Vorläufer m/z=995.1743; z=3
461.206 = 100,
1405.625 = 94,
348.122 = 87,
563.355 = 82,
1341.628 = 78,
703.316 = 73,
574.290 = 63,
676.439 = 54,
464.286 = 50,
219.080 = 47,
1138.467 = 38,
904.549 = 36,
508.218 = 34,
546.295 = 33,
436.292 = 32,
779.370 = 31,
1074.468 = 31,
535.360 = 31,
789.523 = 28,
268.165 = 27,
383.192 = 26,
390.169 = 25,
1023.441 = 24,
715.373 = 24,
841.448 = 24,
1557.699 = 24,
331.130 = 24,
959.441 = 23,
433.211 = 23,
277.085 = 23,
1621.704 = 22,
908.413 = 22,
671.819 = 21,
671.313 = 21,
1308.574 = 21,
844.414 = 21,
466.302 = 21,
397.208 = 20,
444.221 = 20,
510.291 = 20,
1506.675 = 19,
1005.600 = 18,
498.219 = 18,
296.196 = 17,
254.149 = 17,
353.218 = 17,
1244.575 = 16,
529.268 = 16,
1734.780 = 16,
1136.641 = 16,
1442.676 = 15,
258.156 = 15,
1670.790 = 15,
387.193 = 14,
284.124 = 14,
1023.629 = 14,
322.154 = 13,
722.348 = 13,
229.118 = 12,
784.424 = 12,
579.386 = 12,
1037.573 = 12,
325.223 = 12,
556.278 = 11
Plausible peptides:
1. AM[Oxidation]ELLPLGPVVIIDTPGIDDEGTLGEM[Oxidation]R (near certain, 99%)
Calculated monoisotopic mass: 2982.4930 Da
Explained intensity: 83%
Bond coverage: 20 of 27
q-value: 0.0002
Neutral mass: 2982.501 Da
Order not fixed by the main ion series: A1-M2, P6-L7, P9-V10, G17-I18, T23-L24, G25-E26, M27-R28
Peak labels: 219.080 is b2; 229.118 is int ID; 254.149 is int GPV; 258.156 is y2-CH4SO; 268.165 is int PLG; 277.085 is int M[Oxidation]E; 284.124 is b3-CH4SO; 296.196 is int PVV; 322.154 is y2; 348.122 is b3; 353.218 is int GPVV; 383.192 is int PGID; 390.169 is int M[Oxidation]EL; 397.208 is b4-CH4SO; 433.211 is a4; 444.221 is y4-CH4SO; 461.206 is b4; 464.286 is int PLGPV; 498.219 is int PGIDD; 508.218 is y4; 510.291 is b5-CH4SO; 546.295 is a5; 556.278 is b5-H2O; 563.355 is int PLGPVV; 574.290 is b5; 671.313 is y13-CH4SO(2+); 671.819 is y13-CH4SO(2+) iso1; 703.316 is y13(2+); 715.373 is y7-CH4SO; 722.348 is y6; 779.370 is y7; 784.424 is b7; 841.448 is b8; 844.414 is y8-CH4SO; 908.413 is y8; 959.441 is y9-CH4SO; 1023.441 is y9; 1037.573 is b10; 1074.468 is y10-CH4SO; 1136.641 is b11; 1138.467 is y10; 1244.575 is y12-CH4SO; 1308.574 is y12; 1341.628 is y13-CH4SO; 1405.625 is y13; 1442.676 is y14-CH4SO; 1506.675 is y14; 1557.699 is y15-CH4SO; 1621.704 is y15; 1670.790 is y16-CH4SO; 1734.780 is y16

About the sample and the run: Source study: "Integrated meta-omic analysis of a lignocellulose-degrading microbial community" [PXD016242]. The sample: organism: SEM1b microbial consortium (Ruminiclostridium thermocellum, Coprothermobacter proteolyticus, Methanothermobacter thermautotrophicus and others); material: cells from culture; medium: spruce cellulose medium; time: 13 h. Digest: trypsin. Mass spectrometer: Q Exactive. Fragmentation method: HCD.